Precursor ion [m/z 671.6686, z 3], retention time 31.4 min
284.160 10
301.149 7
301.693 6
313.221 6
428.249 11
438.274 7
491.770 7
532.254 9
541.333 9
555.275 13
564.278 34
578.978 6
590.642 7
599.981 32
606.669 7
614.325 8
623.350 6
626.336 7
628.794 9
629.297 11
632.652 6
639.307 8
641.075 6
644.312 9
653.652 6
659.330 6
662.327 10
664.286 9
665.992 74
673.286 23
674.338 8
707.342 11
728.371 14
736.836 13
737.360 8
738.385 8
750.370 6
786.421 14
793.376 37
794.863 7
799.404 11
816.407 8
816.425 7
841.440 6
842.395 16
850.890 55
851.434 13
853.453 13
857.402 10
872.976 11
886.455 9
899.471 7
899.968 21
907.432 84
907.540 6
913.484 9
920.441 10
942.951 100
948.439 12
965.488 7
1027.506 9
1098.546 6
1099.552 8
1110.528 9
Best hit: KAIDLSEEERDYFLER - 0.99
Monoisotopic mass: 2011.9851 Da; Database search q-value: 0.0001; Order taken from the database: S6-E7, E9-R10, D11-R16
Fragment matches:
b3: 313.221
b4: 428.249
b5: 541.333
y8-18^2: 555.275
y8^2: 564.278
y9^2: 628.794
y9^2 iso1: 629.297
precursor-17^3: 665.992
y11^2: 736.836
y12^2: 793.376
y6: 842.395
y13^2: 850.890
b8: 886.455
y14^2: 907.432
y15^2: 942.951
y8-17: 1110.528

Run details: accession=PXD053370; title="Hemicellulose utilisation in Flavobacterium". The sample analysed here came from Flavobacterium sp. F52. The sample: strain: DSM2064 (UW101); material: whole cells; medium: minimal A medium with xyloglucan. Digestion enzyme: trypsin. Spectra were acquired on Orbitrap Fusion.